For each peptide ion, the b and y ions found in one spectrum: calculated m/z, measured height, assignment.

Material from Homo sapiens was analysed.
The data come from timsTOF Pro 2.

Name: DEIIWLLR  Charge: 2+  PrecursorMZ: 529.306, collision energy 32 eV
245.077, 26 = b(2)
288.203, 18 = y(2)
358.161, 17 = b(3)
401.287, 53 = y(3)
471.245, 9 = b(4)
587.366, 93 = y(4)
657.324, 20 = b(5)
700.450, 100 = y(5)
813.535, 35 = y(6)
942.577, 26 = y(7)

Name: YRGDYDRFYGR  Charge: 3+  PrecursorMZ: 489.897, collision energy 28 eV
349.690, 49 = y(5)++
377.193, 45 = b(3)
395.204, 37 = y(3)
463.709, 59 = b(7)++
488.735, 100 = y(7)++
492.220, 29 = b(4)
542.272, 41 = y(4)
574.760, 35 = y(9)++
647.286, 41 = b(10)++
655.283, 29 = b(5)
770.310, 51 = b(6)

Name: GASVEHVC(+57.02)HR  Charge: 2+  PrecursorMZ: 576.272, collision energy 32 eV
312.178, 100 = y(2)
472.209, 71 = y(3)
708.336, 59 = y(5)
837.378, 47 = y(6)
1023.479, 22 = y(8)

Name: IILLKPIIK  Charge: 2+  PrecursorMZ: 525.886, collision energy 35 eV
227.175, 20 = b(2)
260.197, 29 = y(2)
340.259, 17 = b(3)
373.281, 21 = y(3)
453.344, 22 = b(4)
470.334, 39 = y(4)
581.438, 8 = b(5)
598.429, 28 = y(5)
678.491, 34 = b(6)
711.513, 41 = y(6)
791.575, 24 = b(7)
824.597, 100 = y(7)
937.681, 29 = y(8)

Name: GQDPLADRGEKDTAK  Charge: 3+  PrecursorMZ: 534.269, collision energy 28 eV
301.114, 50 = b(3)
319.198, 56 = y(3)
434.225, 37 = y(4)
510.259, 84 = y(9)++
545.778, 84 = y(10)++
562.320, 49 = y(5)
602.320, 62 = y(11)++
650.846, 100 = y(12)++
708.360, 56 = y(13)++
748.384, 51 = y(7)
1019.512, 39 = y(9)

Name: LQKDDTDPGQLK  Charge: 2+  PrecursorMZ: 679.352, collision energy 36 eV
485.272, 69 = b(4)
542.330, 100 = y(5)
816.373, 80 = b(7)
873.431, 67 = y(8)
988.458, 66 = y(9)
1098.506, 27 = b(10)
1116.553, 23 = y(10)

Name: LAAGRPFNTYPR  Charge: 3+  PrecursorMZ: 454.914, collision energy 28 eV
272.172, 36 = y(2)
357.208, 25 = b(7)++
435.235, 17 = y(3)
447.727, 16 = y(7)++
525.778, 58 = y(8)++
536.283, 15 = y(4)
554.288, 34 = y(9)++
589.807, 32 = y(10)++
594.812, 27 = b(11)++
625.325, 100 = y(11)++
650.326, 22 = y(5)
797.394, 16 = y(6)
827.452, 16 = b(8)
894.447, 14 = y(7)